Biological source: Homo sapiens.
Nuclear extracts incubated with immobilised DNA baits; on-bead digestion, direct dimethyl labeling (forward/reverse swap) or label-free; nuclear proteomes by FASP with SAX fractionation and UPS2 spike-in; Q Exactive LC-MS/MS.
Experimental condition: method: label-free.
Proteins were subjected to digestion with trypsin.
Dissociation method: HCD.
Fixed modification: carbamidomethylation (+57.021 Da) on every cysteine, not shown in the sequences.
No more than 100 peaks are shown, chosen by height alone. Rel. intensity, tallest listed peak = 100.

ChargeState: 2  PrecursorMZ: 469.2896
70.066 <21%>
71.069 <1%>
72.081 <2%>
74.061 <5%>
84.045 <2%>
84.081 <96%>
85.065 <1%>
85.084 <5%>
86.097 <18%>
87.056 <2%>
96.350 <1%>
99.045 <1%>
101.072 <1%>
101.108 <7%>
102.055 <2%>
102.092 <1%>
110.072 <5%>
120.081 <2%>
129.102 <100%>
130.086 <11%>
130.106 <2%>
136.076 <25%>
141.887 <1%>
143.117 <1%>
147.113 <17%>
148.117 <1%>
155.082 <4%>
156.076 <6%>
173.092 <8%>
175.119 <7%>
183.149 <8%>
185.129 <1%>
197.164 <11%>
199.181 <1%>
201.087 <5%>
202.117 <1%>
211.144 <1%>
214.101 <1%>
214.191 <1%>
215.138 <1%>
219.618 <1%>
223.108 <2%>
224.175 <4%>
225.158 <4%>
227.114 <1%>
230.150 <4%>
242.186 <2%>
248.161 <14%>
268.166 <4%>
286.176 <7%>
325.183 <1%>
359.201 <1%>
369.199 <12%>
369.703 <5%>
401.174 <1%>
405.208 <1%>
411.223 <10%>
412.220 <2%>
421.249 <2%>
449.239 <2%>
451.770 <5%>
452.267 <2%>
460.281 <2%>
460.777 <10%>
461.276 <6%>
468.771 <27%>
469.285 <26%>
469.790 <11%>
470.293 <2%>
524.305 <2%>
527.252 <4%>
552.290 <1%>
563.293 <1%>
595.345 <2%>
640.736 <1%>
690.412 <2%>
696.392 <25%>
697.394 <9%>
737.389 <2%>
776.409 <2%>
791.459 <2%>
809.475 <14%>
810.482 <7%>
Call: KLTALYTK
Estimated confidence: 99%
Mods: none
Formula: C44H76N10O12
Calculated mass: 936.5644 Da
Precursor mass error: +0.2 ppm
Matched intensity: 72%
Bond coverage: 7 of 7
Residues the ladder does not order: none
Ions assigned: 147.11 y1, 248.16 y2, 411.22 y3, 524.31 y4, 595.35 y5, 696.39 y6, 809.48 y7, 242.19 b2, 690.41 b6, 791.46 b7, 129.10 y1-H2O, 130.09 y1-NH3, 230.15 y2-H2O, 224.18 b2-H2O, 225.16 b2-NH3, 101.11 a1, 214.19 a2, 460.28 parent-H2O^2, 460.78 parent-NH3^2, 469.29 parent^2, 268.17 internal LTA-H2O, 286.18 internal LTA, 449.24 internal TALY, 74.06 T immonium, 84.08 K-NH3 immonium, 86.10 L/I immonium, 136.08 Y immonium, 85.08 K-NH3 immonium 13C, 130.11 y1-H2O 13C, 148.12 y1 13C, 461.28 parent-NH3^2 13C, 469.79 parent^2 13C, 470.29 parent^2 13C2, 697.39 y6 13C, 810.48 y7 13C